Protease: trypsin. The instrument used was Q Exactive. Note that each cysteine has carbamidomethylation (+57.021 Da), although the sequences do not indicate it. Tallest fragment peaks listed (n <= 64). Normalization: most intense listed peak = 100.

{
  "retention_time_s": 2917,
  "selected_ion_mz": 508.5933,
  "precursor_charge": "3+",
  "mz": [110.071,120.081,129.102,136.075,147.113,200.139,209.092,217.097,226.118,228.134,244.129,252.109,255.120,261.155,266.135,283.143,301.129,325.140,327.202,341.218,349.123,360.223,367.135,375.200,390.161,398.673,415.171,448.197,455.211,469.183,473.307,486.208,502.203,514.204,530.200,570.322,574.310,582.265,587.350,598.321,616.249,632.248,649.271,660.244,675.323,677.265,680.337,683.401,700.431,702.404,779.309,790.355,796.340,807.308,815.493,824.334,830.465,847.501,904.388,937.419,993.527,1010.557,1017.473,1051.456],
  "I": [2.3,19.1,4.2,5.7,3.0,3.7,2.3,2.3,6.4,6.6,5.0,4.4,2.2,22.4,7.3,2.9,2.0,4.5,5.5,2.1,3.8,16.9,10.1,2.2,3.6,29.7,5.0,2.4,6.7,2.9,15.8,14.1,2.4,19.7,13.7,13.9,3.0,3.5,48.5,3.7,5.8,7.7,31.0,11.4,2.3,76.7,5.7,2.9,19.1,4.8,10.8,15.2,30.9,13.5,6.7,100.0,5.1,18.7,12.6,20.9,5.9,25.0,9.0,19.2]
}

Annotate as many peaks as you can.
147.113: y1 +K
261.155: y2 +N
360.223: y3 +V
473.307: y4 +L
587.350: y5 +N
700.431: y6 +I
847.501: y7 +F
1010.557: y8 +Y
574.310: y9²⁺ +H
514.204: b4
677.265: b5 +Y
824.334: b6 +F
937.419: b7 +I
1051.456: b8 +N
129.102: y1-H2O
244.129: y2-NH3
570.322: y5-NH3
683.401: y6-NH3
660.244: b5-NH3
807.308: b6-NH3
486.208: a4
649.271: a5
796.340: a6
200.139: internal-IN-CO
228.134: internal-IN
252.109: internal-NH
301.129: internal-HY
327.202: internal-NLV
341.218: internal-INL
367.135: internal-DNH
375.200: internal-FIN
415.171: internal-NHY
448.197: internal-HYF
530.200: internal-DNHY
110.071: imm. H
120.081: imm. F
136.075: imm. Y

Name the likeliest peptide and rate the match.
- FDNHYFINLVNK - 0.99